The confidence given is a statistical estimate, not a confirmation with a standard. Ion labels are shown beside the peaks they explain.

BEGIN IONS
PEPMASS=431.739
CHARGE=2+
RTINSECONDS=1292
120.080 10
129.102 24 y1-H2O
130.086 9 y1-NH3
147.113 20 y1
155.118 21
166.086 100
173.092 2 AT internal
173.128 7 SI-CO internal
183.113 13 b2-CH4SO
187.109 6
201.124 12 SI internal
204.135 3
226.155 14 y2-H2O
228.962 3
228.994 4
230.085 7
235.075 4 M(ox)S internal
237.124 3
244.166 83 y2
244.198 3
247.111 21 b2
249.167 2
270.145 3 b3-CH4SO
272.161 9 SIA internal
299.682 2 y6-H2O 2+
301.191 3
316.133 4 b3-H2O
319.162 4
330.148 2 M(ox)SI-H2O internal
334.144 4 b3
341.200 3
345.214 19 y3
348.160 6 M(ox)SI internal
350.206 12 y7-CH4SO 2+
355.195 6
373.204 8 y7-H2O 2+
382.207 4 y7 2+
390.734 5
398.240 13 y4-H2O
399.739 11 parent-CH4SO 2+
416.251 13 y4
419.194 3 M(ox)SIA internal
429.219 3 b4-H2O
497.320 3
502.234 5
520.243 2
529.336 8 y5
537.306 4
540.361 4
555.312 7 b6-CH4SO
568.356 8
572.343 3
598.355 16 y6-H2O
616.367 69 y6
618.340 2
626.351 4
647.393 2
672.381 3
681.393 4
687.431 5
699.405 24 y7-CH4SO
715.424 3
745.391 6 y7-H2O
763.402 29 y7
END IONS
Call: VM(ox)SIATPK
Assignment confidence: secure
Alternative assignments: none in contention
Elemental formula: C37H67N9O12S
Monoisotopic mass: 861.4630 Da
Share of listed intensity explained: 67%
Bonds covered: 7 of 7
Observed mass: 861.463 Da

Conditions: The enzyme used for digestion was trypsin. Acquisition details: instrument Orbitrap Exploris 480, fragmentation HCD.